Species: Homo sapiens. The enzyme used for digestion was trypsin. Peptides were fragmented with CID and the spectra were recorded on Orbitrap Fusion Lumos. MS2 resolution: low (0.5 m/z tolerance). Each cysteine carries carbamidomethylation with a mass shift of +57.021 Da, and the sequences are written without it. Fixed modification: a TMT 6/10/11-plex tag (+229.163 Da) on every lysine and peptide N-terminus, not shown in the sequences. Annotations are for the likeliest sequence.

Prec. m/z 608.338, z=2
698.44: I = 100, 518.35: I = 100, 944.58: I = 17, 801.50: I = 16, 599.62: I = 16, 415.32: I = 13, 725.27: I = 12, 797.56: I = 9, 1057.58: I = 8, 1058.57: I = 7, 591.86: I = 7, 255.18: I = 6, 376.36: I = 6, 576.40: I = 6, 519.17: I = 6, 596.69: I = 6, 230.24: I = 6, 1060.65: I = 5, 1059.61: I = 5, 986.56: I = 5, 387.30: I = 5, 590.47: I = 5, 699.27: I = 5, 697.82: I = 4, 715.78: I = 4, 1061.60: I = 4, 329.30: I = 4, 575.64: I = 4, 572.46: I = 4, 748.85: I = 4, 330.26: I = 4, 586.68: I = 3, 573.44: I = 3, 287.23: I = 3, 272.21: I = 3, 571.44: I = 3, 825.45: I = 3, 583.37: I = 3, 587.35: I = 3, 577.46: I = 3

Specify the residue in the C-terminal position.
Arginine, i.e. R.

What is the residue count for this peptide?
It contains 9 residues.

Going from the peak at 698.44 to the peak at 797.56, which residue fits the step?
The spacing of 99.12 matches valine (V), whose residue mass is 99.07.

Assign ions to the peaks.
255.18: y2-NH3, 272.21: y2, 287.23: b1, 387.30: a2, 415.32: b2, 518.35: y4, 519.17: y4 M+1, 583.37: b4, 599.62: precursor-H2O++, 698.44: b5, 699.27: b5 M+1, 797.56: b6, 801.50: y7, 944.58: b7

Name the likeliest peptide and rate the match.
GQPADVFPR
Estimated probability: 0.99

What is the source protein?
Cryptochrome-2 (CRY2, Q49AN0), residues 97 to 105; it is shared, with other genes numbering 1.

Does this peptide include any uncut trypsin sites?
Missed sites: 0.

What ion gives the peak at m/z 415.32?
The peak at m/z 415.32 belongs to b2, i.e. the first 2 residues (GQ), charge 1+.